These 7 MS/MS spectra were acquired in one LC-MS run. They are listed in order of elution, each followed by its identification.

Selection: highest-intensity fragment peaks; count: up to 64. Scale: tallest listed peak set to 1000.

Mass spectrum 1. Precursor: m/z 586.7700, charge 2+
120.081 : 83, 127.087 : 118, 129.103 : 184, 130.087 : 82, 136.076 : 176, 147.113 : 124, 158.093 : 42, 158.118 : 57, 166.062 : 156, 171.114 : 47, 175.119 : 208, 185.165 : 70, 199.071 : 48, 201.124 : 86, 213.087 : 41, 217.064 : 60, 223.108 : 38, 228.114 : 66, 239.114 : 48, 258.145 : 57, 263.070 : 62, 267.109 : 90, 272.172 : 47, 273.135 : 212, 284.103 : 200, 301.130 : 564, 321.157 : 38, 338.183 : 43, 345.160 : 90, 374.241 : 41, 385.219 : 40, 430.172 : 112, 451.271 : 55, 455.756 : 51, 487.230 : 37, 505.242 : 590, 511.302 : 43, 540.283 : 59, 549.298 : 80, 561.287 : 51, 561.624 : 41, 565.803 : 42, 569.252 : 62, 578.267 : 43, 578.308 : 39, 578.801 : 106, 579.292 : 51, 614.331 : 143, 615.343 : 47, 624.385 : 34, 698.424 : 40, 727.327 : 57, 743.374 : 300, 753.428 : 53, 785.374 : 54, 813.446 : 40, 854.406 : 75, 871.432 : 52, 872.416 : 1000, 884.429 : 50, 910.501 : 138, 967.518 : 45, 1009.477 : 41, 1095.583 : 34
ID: YHEEYLYR, probability 0.99
Modified residues: none | Monoisotopic mass: 1171.5298 Da | Mass error: -3.7 ppm | Explained intensity: 54% | Observed mass: 1171.525 Da | Residues whose order the peaks leave open: none
Peak labels:
120.081 : 83 unknown, 127.087 : 118 unknown, 129.103 : 184 unknown, 130.087 : 82 unknown, 136.076 : 176 imm(Y), 147.113 : 124 unknown, 158.093 : 42 y(1)-NH3, 158.118 : 57 unknown, 166.062 : 156 unknown, 171.114 : 47 unknown, 175.119 : 208 y(1), 185.165 : 70 unknown, 199.071 : 48 unknown, 201.124 : 86 unknown, 213.087 : 41 unknown, 217.064 : 60 unknown, 223.108 : 38 unknown, 228.114 : 66 unknown, 239.114 : 48 internal HE-CO, 258.145 : 57 unknown, 263.070 : 62 unknown, 267.109 : 90 internal HE, 272.172 : 47 unknown, 273.135 : 212 a(2), 284.103 : 200 unknown, 301.130 : 564 b(2), 321.157 : 38 y(2)-NH3, 338.183 : 43 y(2), 345.160 : 90 unknown, 374.241 : 41 unknown, 385.219 : 40 unknown, 430.172 : 112 b(3), 451.271 : 55 y(3), 455.756 : 51 unknown, 487.230 : 37 unknown, 505.242 : 590 y(7)++, 511.302 : 43 unknown, 540.283 : 59 unknown, 549.298 : 80 unknown, 561.287 : 51 unknown, 561.624 : 41 unknown, 565.803 : 42 unknown, 569.252 : 62 unknown, 578.267 : 43 unknown, 578.308 : 39 unknown, 578.801 : 106 unknown, 579.292 : 51 unknown, 614.331 : 143 y(4), 615.343 : 47 unknown, 624.385 : 34 unknown, 698.424 : 40 unknown, 727.327 : 57 unknown, 743.374 : 300 y(5), 753.428 : 53 unknown, 785.374 : 54 unknown, 813.446 : 40 unknown, 854.406 : 75 y(6)-H2O, 871.432 : 52 unknown, 872.416 : 1000 y(6), 884.429 : 50 unknown, 910.501 : 138 unknown, 967.518 : 45 unknown, 1009.477 : 41 y(7), 1095.583 : 34 unknown

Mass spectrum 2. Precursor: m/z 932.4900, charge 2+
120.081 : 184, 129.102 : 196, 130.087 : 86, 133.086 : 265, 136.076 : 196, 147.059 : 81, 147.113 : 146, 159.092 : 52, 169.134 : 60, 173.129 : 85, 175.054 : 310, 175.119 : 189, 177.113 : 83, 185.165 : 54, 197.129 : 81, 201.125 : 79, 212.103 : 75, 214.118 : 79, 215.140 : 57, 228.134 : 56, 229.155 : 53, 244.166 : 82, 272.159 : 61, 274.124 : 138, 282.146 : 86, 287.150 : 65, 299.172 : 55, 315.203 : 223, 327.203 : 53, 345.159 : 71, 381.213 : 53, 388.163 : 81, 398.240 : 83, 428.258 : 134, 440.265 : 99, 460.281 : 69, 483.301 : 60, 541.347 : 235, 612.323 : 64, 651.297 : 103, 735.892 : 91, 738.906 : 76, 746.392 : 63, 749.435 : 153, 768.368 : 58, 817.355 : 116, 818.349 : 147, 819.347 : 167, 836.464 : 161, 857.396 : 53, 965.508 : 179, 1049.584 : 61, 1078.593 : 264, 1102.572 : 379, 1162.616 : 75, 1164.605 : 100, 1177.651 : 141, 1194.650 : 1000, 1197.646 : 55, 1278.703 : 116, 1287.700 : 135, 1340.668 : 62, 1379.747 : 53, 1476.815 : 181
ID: (carb)-MVNPTTVLESPHSLPAK, probability 0.90
Modified residues: carbamylation on the N-terminus | Monoisotopic mass: 1862.9560 Da | Mass error: +5.0 ppm | Explained intensity: 33% | Observed mass: 1862.965 Da | Residues whose order the peaks leave open: P11-L14, P15-A16
Peak labels:
120.081 : 184 unknown, 129.102 : 196 y(1)-H2O, 130.087 : 86 y(1)-NH3, 133.086 : 265 unknown, 136.076 : 196 unknown, 147.059 : 81 a(1), 147.113 : 146 y(1), 159.092 : 52 unknown, 169.134 : 60 unknown, 173.129 : 85 unknown, 175.054 : 310 b(1), 175.119 : 189 unknown, 177.113 : 83 unknown, 185.165 : 54 unknown, 197.129 : 81 unknown, 201.125 : 79 y(2)-NH3, 212.103 : 75 unknown, 214.118 : 79 unknown, 215.140 : 57 unknown, 228.134 : 56 unknown, 229.155 : 53 unknown, 244.166 : 82 unknown, 272.159 : 61 unknown, 274.124 : 138 b(2), 282.146 : 86 unknown, 287.150 : 65 unknown, 299.172 : 55 unknown, 315.203 : 223 y(3), 327.203 : 53 unknown, 345.159 : 71 unknown, 381.213 : 53 unknown, 388.163 : 81 b(3), 398.240 : 83 unknown, 428.258 : 134 unknown, 440.265 : 99 unknown, 460.281 : 69 unknown, 483.301 : 60 unknown, 541.347 : 235 unknown, 612.323 : 64 unknown, 651.297 : 103 unknown, 735.892 : 91 unknown, 738.906 : 76 y(14)++, 746.392 : 63 unknown, 749.435 : 153 y(7), 768.368 : 58 b(7)-H2O, 817.355 : 116 unknown, 818.349 : 147 unknown, 819.347 : 167 unknown, 836.464 : 161 y(8), 857.396 : 53 unknown, 965.508 : 179 y(9), 1049.584 : 61 unknown, 1078.593 : 264 y(10), 1102.572 : 379 unknown, 1162.616 : 75 unknown, 1164.605 : 100 unknown, 1177.651 : 141 y(11), 1194.650 : 1000 unknown, 1197.646 : 55 unknown, 1278.703 : 116 y(12), 1287.700 : 135 unknown, 1340.668 : 62 unknown, 1379.747 : 53 y(13), 1476.815 : 181 y(14)

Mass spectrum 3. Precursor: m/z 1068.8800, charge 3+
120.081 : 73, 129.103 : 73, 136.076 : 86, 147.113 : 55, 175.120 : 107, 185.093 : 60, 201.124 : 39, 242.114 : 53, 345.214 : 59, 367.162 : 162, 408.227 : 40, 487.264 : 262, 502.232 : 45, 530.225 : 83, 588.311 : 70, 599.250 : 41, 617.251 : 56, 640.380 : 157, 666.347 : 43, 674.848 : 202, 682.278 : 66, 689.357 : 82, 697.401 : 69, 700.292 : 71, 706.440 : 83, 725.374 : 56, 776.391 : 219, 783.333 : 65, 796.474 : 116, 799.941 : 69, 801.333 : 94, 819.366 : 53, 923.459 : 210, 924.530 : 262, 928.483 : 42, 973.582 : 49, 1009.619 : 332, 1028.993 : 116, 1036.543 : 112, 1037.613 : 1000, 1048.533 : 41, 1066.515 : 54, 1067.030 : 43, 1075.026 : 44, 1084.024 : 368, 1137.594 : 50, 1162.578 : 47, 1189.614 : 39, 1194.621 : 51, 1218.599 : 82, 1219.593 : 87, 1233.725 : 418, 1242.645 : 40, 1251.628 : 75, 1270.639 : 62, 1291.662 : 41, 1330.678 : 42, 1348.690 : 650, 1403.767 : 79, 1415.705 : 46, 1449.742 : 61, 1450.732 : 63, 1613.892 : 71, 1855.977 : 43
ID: RVVLGDGVQLPPGDYSTTPGGTLFSTTPGGTR selected as M+1, probability 0.90
Modified residues: none | Monoisotopic mass: 3202.6259 Da | Explained intensity: 69% | Observed mass: 3203.618 Da (M+1 peak) | Residues whose order the peaks leave open: R1-D6, P11-D14, Y15-T17, P28-T31
Peak labels:
120.081 : 73 b(2)-NH3++, 129.103 : 73 unknown, 136.076 : 86 imm(Y), 147.113 : 55 unknown, 175.120 : 107 y(1), 185.093 : 60 unknown, 201.124 : 39 unknown, 242.114 : 53 unknown, 345.214 : 59 unknown, 367.162 : 162 internal PPGD, 408.227 : 40 unknown, 487.264 : 262 y(5), 502.232 : 45 unknown, 530.225 : 83 internal PPGDY, 588.311 : 70 y(6), 599.250 : 41 unknown, 617.251 : 56 unknown, 640.380 : 157 b(6), 666.347 : 43 unknown, 674.848 : 202 y(14)++, 682.278 : 66 unknown, 689.357 : 82 y(7), 697.401 : 69 b(7), 700.292 : 71 unknown, 706.440 : 83 unknown, 725.374 : 56 y(15)++, 776.391 : 219 y(8), 783.333 : 65 unknown, 796.474 : 116 b(8), 799.941 : 69 unknown, 801.333 : 94 unknown, 819.366 : 53 unknown, 923.459 : 210 y(9), 924.530 : 262 b(9), 928.483 : 42 b(18)++, 973.582 : 49 unknown, 1009.619 : 332 a(10), 1028.993 : 116 unknown, 1036.543 : 112 y(10), 1037.613 : 1000 b(10), 1048.533 : 41 unknown, 1066.515 : 54 unknown, 1067.030 : 43 unknown, 1075.026 : 44 y(22)-H2O++, 1084.024 : 368 y(22)++, 1137.594 : 50 y(11), 1162.578 : 47 unknown, 1189.614 : 39 unknown, 1194.621 : 51 y(12), 1218.599 : 82 unknown, 1219.593 : 87 unknown, 1233.725 : 418 unknown, 1242.645 : 40 unknown, 1251.628 : 75 y(13), 1270.639 : 62 unknown, 1291.662 : 41 unknown, 1330.678 : 42 y(14)-H2O, 1348.690 : 650 y(14), 1403.767 : 79 b(14), 1415.705 : 46 unknown, 1449.742 : 61 y(15), 1450.732 : 63 unknown, 1613.892 : 71 unknown, 1855.977 : 43 b(18)

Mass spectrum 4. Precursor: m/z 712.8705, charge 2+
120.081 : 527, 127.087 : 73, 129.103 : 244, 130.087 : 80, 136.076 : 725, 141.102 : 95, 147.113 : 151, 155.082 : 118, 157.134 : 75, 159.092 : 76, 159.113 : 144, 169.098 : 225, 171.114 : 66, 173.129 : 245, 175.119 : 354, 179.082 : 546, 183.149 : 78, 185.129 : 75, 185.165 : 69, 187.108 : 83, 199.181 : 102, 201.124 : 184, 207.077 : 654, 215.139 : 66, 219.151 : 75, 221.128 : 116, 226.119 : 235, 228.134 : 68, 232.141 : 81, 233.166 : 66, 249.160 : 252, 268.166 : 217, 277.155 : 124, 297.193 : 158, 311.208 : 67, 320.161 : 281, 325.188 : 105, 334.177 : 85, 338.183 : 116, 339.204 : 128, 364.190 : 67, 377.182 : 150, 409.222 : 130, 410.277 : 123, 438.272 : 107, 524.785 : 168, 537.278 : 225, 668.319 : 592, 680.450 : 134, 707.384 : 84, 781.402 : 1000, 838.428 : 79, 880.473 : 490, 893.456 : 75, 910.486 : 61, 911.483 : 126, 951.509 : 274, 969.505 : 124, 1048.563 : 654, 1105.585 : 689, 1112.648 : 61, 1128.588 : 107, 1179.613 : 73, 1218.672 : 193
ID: (carb)-YLGPAVLMQAYR, probability 0.99
Modified residues: carbamylation on the N-terminus | Monoisotopic mass: 1423.7282 Da | Mass error: -1.2 ppm | Explained intensity: 65% | Observed mass: 1423.726 Da | Residues whose order the peaks leave open: none
Peak labels:
120.081 : 527 unknown, 127.087 : 73 internal GP-CO, 129.103 : 244 unknown, 130.087 : 80 unknown, 136.076 : 725 imm(Y), 141.102 : 95 internal PA-CO, 147.113 : 151 unknown, 155.082 : 118 internal GP, 157.134 : 75 unknown, 159.092 : 76 unknown, 159.113 : 144 unknown, 169.098 : 225 internal PA, 171.114 : 66 internal LG, 173.129 : 245 unknown, 175.119 : 354 y(1), 179.082 : 546 a(1), 183.149 : 78 unknown, 185.129 : 75 unknown, 185.165 : 69 unknown, 187.108 : 83 unknown, 199.181 : 102 unknown, 201.124 : 184 unknown, 207.077 : 654 b(1), 215.139 : 66 unknown, 219.151 : 75 unknown, 221.128 : 116 unknown, 226.119 : 235 internal GPA, 228.134 : 68 unknown, 232.141 : 81 unknown, 233.166 : 66 unknown, 249.160 : 252 unknown, 268.166 : 217 internal LGP, 277.155 : 124 unknown, 297.193 : 158 unknown, 311.208 : 67 unknown, 320.161 : 281 b(2), 325.188 : 105 internal GPAV, 334.177 : 85 unknown, 338.183 : 116 y(2), 339.204 : 128 internal LGPA, 364.190 : 67 unknown, 377.182 : 150 b(3), 409.222 : 130 y(3), 410.277 : 123 unknown, 438.272 : 107 unknown, 524.785 : 168 y(9)++, 537.278 : 225 y(4), 668.319 : 592 y(5), 680.450 : 134 unknown, 707.384 : 84 unknown, 781.402 : 1000 y(6), 838.428 : 79 unknown, 880.473 : 490 y(7), 893.456 : 75 unknown, 910.486 : 61 unknown, 911.483 : 126 unknown, 951.509 : 274 y(8), 969.505 : 124 unknown, 1048.563 : 654 y(9), 1105.585 : 689 y(10), 1112.648 : 61 unknown, 1128.588 : 107 unknown, 1179.613 : 73 unknown, 1218.672 : 193 y(11)

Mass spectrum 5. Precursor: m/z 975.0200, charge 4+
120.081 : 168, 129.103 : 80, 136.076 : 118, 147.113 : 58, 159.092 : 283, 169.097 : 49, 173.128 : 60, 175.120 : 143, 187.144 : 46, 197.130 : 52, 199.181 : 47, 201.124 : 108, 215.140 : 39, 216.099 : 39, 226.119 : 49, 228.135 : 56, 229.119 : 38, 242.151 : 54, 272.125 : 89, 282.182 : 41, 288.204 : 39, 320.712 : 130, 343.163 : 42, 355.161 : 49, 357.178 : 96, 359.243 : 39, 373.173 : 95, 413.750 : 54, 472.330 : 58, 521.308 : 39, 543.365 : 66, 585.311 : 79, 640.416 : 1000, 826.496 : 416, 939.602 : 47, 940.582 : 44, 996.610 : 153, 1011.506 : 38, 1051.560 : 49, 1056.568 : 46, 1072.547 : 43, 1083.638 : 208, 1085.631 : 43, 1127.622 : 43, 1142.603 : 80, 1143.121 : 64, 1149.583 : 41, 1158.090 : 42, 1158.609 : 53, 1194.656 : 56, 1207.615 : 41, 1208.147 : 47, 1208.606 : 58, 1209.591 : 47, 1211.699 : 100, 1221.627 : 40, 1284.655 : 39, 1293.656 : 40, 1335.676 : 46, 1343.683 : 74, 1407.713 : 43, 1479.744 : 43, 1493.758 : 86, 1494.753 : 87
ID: GDVTDTEQLAQEMLIISHHPSLVAVQSGLWPALLAR selected as M+1, probability 0.85; or none of these, probability 0.15
Modified residues: none | Monoisotopic mass: 3895.0302 Da | Explained intensity: 62% | Observed mass: 3896.051 Da (M+1 peak) | Residues whose order the peaks leave open: G1-V3, D5-L22, V23-A24, L34-A35
Peak labels:
120.081 : 168 unknown, 129.103 : 80 unknown, 136.076 : 118 unknown, 147.113 : 58 unknown, 159.092 : 283 imm(W), 169.097 : 49 internal PA, 173.128 : 60 internal VT-CO, 175.120 : 143 y(1), 187.144 : 46 unknown, 197.130 : 52 unknown, 199.181 : 47 unknown, 201.124 : 108 internal VT, 215.140 : 39 unknown, 216.099 : 39 internal QS, 226.119 : 49 unknown, 228.135 : 56 internal VQ, 229.119 : 38 unknown, 242.151 : 54 internal QL, 272.125 : 89 b(3), 282.182 : 41 internal PAL, 288.204 : 39 unknown, 320.712 : 130 y(6)++, 343.163 : 42 unknown, 355.161 : 49 b(4)-H2O, 357.178 : 96 unknown, 359.243 : 39 y(3), 373.173 : 95 b(4), 413.750 : 54 y(7)++, 472.330 : 58 y(4), 521.308 : 39 unknown, 543.365 : 66 y(5), 585.311 : 79 unknown, 640.416 : 1000 y(6), 826.496 : 416 y(7), 939.602 : 47 y(8), 940.582 : 44 unknown, 996.610 : 153 y(9), 1011.506 : 38 unknown, 1051.560 : 49 unknown, 1056.568 : 46 unknown, 1072.547 : 43 unknown, 1083.638 : 208 y(10), 1085.631 : 43 unknown, 1127.622 : 43 unknown, 1142.603 : 80 unknown, 1143.121 : 64 unknown, 1149.583 : 41 unknown, 1158.090 : 42 unknown, 1158.609 : 53 unknown, 1194.656 : 56 y(11)-NH3, 1207.615 : 41 unknown, 1208.147 : 47 unknown, 1208.606 : 58 b(22)++, 1209.591 : 47 unknown, 1211.699 : 100 y(11), 1221.627 : 40 unknown, 1284.655 : 39 b(24)-H2O++, 1293.656 : 40 b(24)++, 1335.676 : 46 unknown, 1343.683 : 74 unknown, 1407.713 : 43 unknown, 1479.744 : 43 unknown, 1493.758 : 86 unknown, 1494.753 : 87 unknown

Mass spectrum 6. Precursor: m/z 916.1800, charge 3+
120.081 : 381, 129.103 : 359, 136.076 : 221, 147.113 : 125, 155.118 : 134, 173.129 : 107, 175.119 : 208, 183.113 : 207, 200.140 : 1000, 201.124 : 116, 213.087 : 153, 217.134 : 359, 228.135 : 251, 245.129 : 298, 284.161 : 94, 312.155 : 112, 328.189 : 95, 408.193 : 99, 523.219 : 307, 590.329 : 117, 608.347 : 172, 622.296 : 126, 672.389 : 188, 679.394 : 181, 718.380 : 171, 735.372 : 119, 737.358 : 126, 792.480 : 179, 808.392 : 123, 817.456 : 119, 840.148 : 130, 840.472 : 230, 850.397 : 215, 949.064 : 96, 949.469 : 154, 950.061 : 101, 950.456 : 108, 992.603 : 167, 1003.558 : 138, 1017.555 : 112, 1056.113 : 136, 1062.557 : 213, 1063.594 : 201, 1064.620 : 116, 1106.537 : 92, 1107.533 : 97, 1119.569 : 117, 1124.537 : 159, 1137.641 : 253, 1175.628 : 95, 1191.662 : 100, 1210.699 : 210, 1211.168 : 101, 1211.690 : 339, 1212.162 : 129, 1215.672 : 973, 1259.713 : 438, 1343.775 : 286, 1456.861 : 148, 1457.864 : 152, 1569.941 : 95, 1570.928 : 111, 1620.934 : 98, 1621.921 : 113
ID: NLPFYDVLDVLIKPTSLVQSSIQR selected as M+1, probability 0.90
Modified residues: none | Monoisotopic mass: 2744.5113 Da | Explained intensity: 59% | Observed mass: 2745.518 Da (M+1 peak) | Residues whose order the peaks leave open: N1-L2, D6-V7, L8-V10, P14-T15, S16-L17, S20-Q23
Peak labels:
120.081 : 381 imm(F), 129.103 : 359 unknown, 136.076 : 221 imm(Y), 147.113 : 125 unknown, 155.118 : 134 unknown, 173.129 : 107 internal SL-CO, 175.119 : 208 y(1), 183.113 : 207 internal SL-H2O, 200.140 : 1000 a(2), 201.124 : 116 internal SL, 213.087 : 153 unknown, 217.134 : 359 internal PF-CO, 228.135 : 251 b(2), 245.129 : 298 internal PF, 284.161 : 94 unknown, 312.155 : 112 unknown, 328.189 : 95 internal DVL, 408.193 : 99 internal PFY, 523.219 : 307 internal PFYD, 590.329 : 117 y(5), 608.347 : 172 y(11)++, 622.296 : 126 unknown, 672.389 : 188 y(12)++, 679.394 : 181 unknown, 718.380 : 171 y(6), 735.372 : 119 internal PFYDVL, 737.358 : 126 unknown, 792.480 : 179 unknown, 808.392 : 123 unknown, 817.456 : 119 y(7), 840.148 : 130 unknown, 840.472 : 230 unknown, 850.397 : 215 unknown, 949.064 : 96 y(17)++, 949.469 : 154 unknown, 950.061 : 101 unknown, 950.456 : 108 unknown, 992.603 : 167 unknown, 1003.558 : 138 unknown, 1017.555 : 112 y(9), 1056.113 : 136 y(19)++, 1062.557 : 213 unknown, 1063.594 : 201 unknown, 1064.620 : 116 unknown, 1106.537 : 92 unknown, 1107.533 : 97 unknown, 1119.569 : 117 unknown, 1124.537 : 159 unknown, 1137.641 : 253 y(20)++, 1175.628 : 95 unknown, 1191.662 : 100 unknown, 1210.699 : 210 unknown, 1211.168 : 101 y(21)++, 1211.690 : 339 unknown, 1212.162 : 129 unknown, 1215.672 : 973 y(11), 1259.713 : 438 y(22)++, 1343.775 : 286 y(12), 1456.861 : 148 y(13), 1457.864 : 152 y(13) 13C, 1569.941 : 95 y(14), 1570.928 : 111 unknown, 1620.934 : 98 unknown, 1621.921 : 113 unknown

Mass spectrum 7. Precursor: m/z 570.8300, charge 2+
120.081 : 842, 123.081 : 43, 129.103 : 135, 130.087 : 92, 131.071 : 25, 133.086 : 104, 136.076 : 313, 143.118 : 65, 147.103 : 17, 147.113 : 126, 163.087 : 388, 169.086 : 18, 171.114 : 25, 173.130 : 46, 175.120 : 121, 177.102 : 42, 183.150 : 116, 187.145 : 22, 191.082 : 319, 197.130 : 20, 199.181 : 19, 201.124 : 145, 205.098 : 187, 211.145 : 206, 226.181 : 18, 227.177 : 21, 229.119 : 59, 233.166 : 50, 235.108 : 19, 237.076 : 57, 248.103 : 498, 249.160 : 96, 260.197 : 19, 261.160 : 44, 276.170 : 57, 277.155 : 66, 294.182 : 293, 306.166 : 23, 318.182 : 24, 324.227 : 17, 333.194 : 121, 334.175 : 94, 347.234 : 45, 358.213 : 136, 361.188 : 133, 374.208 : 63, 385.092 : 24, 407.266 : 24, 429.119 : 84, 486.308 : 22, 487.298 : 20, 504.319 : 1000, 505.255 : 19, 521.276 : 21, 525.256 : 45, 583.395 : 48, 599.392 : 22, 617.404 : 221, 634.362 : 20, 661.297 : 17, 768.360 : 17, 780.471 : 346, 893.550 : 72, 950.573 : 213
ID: (carb)-FGLYLPLFK, probability 0.90
Modified residues: carbamylation on the N-terminus | Monoisotopic mass: 1139.6379 Da | Mass error: +6.6 ppm | Explained intensity: 80% | Observed mass: 1139.645 Da | Residues whose order the peaks leave open: none
Peak labels:
120.081 : 842 imm(F), 123.081 : 43 unknown, 129.103 : 135 y(1)-H2O, 130.087 : 92 y(1)-NH3, 131.071 : 25 unknown, 133.086 : 104 unknown, 136.076 : 313 imm(Y), 143.118 : 65 internal GL-CO, 147.103 : 17 unknown, 147.113 : 126 y(1), 163.087 : 388 a(1), 169.086 : 18 unknown, 171.114 : 25 internal GL, 173.130 : 46 unknown, 175.120 : 121 unknown, 177.102 : 42 unknown, 183.150 : 116 internal LP-CO, 187.145 : 22 unknown, 191.082 : 319 b(1), 197.130 : 20 unknown, 199.181 : 19 unknown, 201.124 : 145 unknown, 205.098 : 187 unknown, 211.145 : 206 internal LP, 226.181 : 18 unknown, 227.177 : 21 unknown, 229.119 : 59 unknown, 233.166 : 50 internal LF-CO, 235.108 : 19 unknown, 237.076 : 57 unknown, 248.103 : 498 b(2), 249.160 : 96 unknown, 260.197 : 19 unknown, 261.160 : 44 internal LF, 276.170 : 57 y(2)-H2O, 277.155 : 66 y(2)-NH3, 294.182 : 293 y(2), 306.166 : 23 unknown, 318.182 : 24 unknown, 324.227 : 17 internal LPL, 333.194 : 121 a(3), 334.175 : 94 internal GLY, 347.234 : 45 unknown, 358.213 : 136 internal PLF, 361.188 : 133 b(3), 374.208 : 63 internal YLP, 385.092 : 24 unknown, 407.266 : 24 y(3), 429.119 : 84 unknown, 486.308 : 22 y(4)-H2O, 487.298 : 20 unknown, 504.319 : 1000 y(4), 505.255 : 19 unknown, 521.276 : 21 unknown, 525.256 : 45 unknown, 583.395 : 48 unknown, 599.392 : 22 unknown, 617.404 : 221 y(5), 634.362 : 20 unknown, 661.297 : 17 unknown, 768.360 : 17 unknown, 780.471 : 346 y(6), 893.550 : 72 y(7), 950.573 : 213 y(8)

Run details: Sample origin: Homo sapiens. Sample conditions: run type: fraction series; strain: HEK293; material: cells; dose: 250 µg peptide; fraction: 04. Proteins were cut into peptides with trypsin. Fragmentation was done with HCD.